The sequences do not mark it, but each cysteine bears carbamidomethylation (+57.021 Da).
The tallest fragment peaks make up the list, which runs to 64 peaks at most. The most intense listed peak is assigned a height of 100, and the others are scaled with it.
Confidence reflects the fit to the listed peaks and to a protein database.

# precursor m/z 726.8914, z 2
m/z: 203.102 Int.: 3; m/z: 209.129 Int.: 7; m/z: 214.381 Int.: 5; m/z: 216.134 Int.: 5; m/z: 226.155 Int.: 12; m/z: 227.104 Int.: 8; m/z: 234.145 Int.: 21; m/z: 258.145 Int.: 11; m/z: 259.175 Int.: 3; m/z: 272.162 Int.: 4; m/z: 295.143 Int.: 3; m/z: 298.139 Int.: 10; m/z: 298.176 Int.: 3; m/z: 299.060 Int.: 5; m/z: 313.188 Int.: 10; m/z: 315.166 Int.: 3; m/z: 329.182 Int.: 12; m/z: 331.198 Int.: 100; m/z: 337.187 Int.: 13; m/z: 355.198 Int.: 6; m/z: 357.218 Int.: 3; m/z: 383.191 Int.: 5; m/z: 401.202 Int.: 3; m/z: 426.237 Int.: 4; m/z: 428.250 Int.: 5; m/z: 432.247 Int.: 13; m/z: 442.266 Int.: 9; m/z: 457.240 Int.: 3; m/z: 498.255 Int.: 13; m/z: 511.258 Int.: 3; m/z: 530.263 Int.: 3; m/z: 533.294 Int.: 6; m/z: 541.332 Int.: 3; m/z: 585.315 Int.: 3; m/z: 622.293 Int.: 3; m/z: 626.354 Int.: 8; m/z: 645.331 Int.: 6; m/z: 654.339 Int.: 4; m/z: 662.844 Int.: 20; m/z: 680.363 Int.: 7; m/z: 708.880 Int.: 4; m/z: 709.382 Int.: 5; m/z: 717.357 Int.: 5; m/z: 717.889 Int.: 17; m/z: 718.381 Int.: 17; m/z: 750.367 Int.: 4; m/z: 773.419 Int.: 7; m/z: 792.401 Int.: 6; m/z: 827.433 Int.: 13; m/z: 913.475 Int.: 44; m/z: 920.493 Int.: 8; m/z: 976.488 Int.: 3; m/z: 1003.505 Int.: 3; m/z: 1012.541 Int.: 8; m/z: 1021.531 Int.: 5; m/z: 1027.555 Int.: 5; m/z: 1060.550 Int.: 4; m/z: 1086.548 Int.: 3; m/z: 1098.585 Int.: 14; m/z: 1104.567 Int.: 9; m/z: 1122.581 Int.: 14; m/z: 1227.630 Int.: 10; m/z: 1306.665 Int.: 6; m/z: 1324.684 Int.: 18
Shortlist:
1. KPEAK(+72.02)FFTTPSK | 0.75
Measured neutral mass: 1451.768 Da
Peak assignments: 203.102: internal-TT | 209.129: b2-NH3 | 216.134: y2-H2O | 226.155: b2 | 227.104: internal-PE | 234.145: y2 | 272.162: internal-AK(+72.02) | 295.143: internal-FF | 298.139: internal-PEA | 313.188: y3-H2O | 331.198: y3 | 337.187: b3-H2O | 355.198: b3 | 383.191: internal-EAK(+72.02)-H2O | 401.202: internal-EAK(+72.02) | 426.237: b4 | 432.247: y4 | 498.255: internal-PEAK(+72.02) | 533.294: y5 | 626.354: b5 | 645.331: b11-NH3(2+) | 654.339: y11-NH3(2+) | 662.844: y11(2+) | 680.363: y6 | 717.889: p-H2O(2+) | 718.381: p-NH3(2+) | 773.419: b6 | 827.433: y7 | 920.493: b7 | 1021.531: b8 | 1027.555: y8 | 1098.585: y9 | 1104.567: b9-H2O | 1122.581: b9 | 1227.630: y10 | 1306.665: b11 | 1324.684: y11

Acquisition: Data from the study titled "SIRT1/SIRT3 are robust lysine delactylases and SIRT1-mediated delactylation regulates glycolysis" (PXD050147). The sample comes from Homo sapiens. Experimental condition: strain: HepG2; material: cells; health: hepatoblastoma; genotype: SIRT1 knockout; extract: lysine lactylation peptide enrichment (pan anti-Kla). Proteins were subjected to digestion with trypsin. Mass spectrometer Q Exactive HF, fragmentation HCD.